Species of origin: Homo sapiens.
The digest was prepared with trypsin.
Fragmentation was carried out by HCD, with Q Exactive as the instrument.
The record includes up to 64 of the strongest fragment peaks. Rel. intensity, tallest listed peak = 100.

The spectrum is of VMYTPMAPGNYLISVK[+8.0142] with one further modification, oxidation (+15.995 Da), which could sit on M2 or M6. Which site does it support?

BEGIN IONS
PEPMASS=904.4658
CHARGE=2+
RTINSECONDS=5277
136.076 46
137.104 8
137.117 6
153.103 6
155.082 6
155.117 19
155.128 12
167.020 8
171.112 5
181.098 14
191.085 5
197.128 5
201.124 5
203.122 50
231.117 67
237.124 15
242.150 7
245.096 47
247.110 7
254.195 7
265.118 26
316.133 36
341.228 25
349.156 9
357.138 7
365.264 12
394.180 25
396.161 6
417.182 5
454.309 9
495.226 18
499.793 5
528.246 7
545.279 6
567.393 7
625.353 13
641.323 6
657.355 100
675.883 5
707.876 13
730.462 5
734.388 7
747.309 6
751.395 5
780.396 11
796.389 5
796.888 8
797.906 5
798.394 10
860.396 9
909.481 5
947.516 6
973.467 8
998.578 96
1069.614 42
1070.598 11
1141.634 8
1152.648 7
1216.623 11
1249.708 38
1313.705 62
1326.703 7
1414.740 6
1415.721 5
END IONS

The fragment evidence, b2 at 231.117, y12(2+) at 657.355 and y12 at 1313.705, agrees with M6 but not with M2. site: M6 | peptide: VMYTPM[+15.9949]APGNYLISVK[+8.0142].

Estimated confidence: 99%
Peak identities: 155.13 = y1 +K[+8.0142]; 254.20 = y2 +V; 341.23 = y3 +S; 454.31 = y4 +I; 567.39 = y5 +L; 730.46 = y6 +Y; 998.58 = y9 +PGN; 499.79 = y9(2+); 1069.61 = y10 +A; 1313.71 = y12 +PM[+15.9949]; 657.36 = y12(2+); 1414.74 = y13 +T; 707.88 = y13(2+); 231.12 = b2 +VM; 394.18 = b3 +Y; 495.23 = b4 +T; 137.12 = y1-18; 1152.65 = y11-64; 1249.71 = y12-64; 625.35 = y12-64(2+); 675.88 = y13-64(2+); 780.40 = y14-18(2+); 203.12 = a2; 155.08 = PG internal; 201.12 = IS internal; 237.12 = YT-28 internal; 245.10 = PM[+15.9949] internal; 247.11 = YT-18 internal; 265.12 = YT internal; 316.13 = PM[+15.9949]A internal; 396.16 = MYT internal; 417.18 = TPM[+15.9949]A internal; 136.08 = imm. Y